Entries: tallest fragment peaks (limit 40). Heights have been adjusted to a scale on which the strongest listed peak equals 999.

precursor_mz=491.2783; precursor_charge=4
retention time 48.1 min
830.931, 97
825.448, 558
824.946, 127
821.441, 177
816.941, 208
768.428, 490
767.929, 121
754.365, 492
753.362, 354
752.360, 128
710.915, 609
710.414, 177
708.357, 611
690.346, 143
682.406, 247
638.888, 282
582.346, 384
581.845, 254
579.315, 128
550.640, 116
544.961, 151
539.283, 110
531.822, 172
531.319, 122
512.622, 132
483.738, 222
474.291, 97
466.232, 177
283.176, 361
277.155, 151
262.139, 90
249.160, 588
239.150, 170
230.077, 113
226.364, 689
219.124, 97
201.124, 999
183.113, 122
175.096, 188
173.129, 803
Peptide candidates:
  LSLNNGSITHLVIRPN[Deamidated]GR | 0.40
Precursor neutral mass: 1961.084 Da
Fragment annotation: 173.129 a2, 183.113 b2-H2O, 201.124 b2, 531.822 y9 2+, 582.346 y10 2+, 638.888 y11 2+, 682.406 y12 2+, 710.915 y13 2+, 767.929 y14 2+, 824.946 y15 2+

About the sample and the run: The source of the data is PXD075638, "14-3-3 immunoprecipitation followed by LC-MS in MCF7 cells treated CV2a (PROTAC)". Sampled organism(s): Homo sapiens. The sample: strain: MCF7; material: cells; extract: pan-14-3-3 immunoprecipitation. Digested with trypsin. MS/MS on Orbitrap Exploris 480, fragmentation by HCD.